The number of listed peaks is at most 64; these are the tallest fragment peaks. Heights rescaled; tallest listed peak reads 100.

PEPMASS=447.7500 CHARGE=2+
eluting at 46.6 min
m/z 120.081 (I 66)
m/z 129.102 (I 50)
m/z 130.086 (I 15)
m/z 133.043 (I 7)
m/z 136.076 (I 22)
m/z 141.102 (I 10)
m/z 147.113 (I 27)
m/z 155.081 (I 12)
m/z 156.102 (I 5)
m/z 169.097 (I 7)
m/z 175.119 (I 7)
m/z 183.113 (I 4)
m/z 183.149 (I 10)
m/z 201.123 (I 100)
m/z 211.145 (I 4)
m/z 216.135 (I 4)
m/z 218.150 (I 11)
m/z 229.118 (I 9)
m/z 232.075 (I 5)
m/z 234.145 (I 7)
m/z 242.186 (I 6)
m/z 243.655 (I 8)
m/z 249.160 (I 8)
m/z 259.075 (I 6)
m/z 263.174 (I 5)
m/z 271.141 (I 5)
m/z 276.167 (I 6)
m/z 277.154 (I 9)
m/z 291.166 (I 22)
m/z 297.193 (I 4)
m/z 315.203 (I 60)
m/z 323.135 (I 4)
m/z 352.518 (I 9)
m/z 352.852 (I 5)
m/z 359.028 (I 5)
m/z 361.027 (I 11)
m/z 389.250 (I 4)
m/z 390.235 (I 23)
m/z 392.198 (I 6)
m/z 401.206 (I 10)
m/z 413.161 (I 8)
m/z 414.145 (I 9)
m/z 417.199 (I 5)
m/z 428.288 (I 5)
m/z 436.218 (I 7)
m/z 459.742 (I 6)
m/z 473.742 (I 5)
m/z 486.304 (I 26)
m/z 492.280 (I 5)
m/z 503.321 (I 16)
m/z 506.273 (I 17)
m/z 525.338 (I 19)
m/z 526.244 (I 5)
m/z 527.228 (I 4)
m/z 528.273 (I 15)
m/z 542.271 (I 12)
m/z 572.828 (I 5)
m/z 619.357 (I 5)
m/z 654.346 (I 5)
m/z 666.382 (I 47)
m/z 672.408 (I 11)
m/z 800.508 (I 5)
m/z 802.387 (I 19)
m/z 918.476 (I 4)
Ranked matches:
- DIYLVGSK, very high, 99%
Bonds covered: 6 of 7
Ions assigned:
m/z 120.081 (I 66) [?]
m/z 129.102 (I 50) [y1-H2O]
m/z 130.086 (I 15) [y1-NH3]
m/z 133.043 (I 7) [?]
m/z 136.076 (I 22) [immonium Y]
m/z 141.102 (I 10) [?]
m/z 147.113 (I 27) [y1]
m/z 155.081 (I 12) [?]
m/z 156.102 (I 5) [?]
m/z 169.097 (I 7) [?]
m/z 175.119 (I 7) [?]
m/z 183.113 (I 4) [?]
m/z 183.149 (I 10) [?]
m/z 201.123 (I 100) [a2]
m/z 211.145 (I 4) [?]
m/z 216.135 (I 4) [y2-H2O]
m/z 218.150 (I 11) [?]
m/z 229.118 (I 9) [b2]
m/z 232.075 (I 5) [?]
m/z 234.145 (I 7) [y2]
m/z 242.186 (I 6) [?]
m/z 243.655 (I 8) [?]
m/z 249.160 (I 8) [?]
m/z 259.075 (I 6) [?]
m/z 263.174 (I 5) [?]
m/z 271.141 (I 5) [?]
m/z 276.167 (I 6) [?]
m/z 277.154 (I 9) [?]
m/z 291.166 (I 22) [y3]
m/z 297.193 (I 4) [?]
m/z 315.203 (I 60) [?]
m/z 323.135 (I 4) [?]
m/z 352.518 (I 9) [?]
m/z 352.852 (I 5) [?]
m/z 359.028 (I 5) [?]
m/z 361.027 (I 11) [?]
m/z 389.250 (I 4) [?]
m/z 390.235 (I 23) [y4]
m/z 392.198 (I 6) [?]
m/z 401.206 (I 10) [?]
m/z 413.161 (I 8) [?]
m/z 414.145 (I 9) [?]
m/z 417.199 (I 5) [?]
m/z 428.288 (I 5) [?]
m/z 436.218 (I 7) [?]
m/z 459.742 (I 6) [?]
m/z 473.742 (I 5) [?]
m/z 486.304 (I 26) [?]
m/z 492.280 (I 5) [?]
m/z 503.321 (I 16) [y5]
m/z 506.273 (I 17) [?]
m/z 525.338 (I 19) [?]
m/z 526.244 (I 5) [?]
m/z 527.228 (I 4) [?]
m/z 528.273 (I 15) [?]
m/z 542.271 (I 12) [?]
m/z 572.828 (I 5) [?]
m/z 619.357 (I 5) [?]
m/z 654.346 (I 5) [?]
m/z 666.382 (I 47) [y6]
m/z 672.408 (I 11) [?]
m/z 800.508 (I 5) [?]
m/z 802.387 (I 19) [?]
m/z 918.476 (I 4) [?]

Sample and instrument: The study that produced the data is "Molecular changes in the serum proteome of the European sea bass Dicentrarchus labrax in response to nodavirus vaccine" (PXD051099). Source organism: Dicentrarchus labrax. Sample conditions: material: blood serum. Protease: trypsin. Mass spectrometer used: Orbitrap Exploris 480.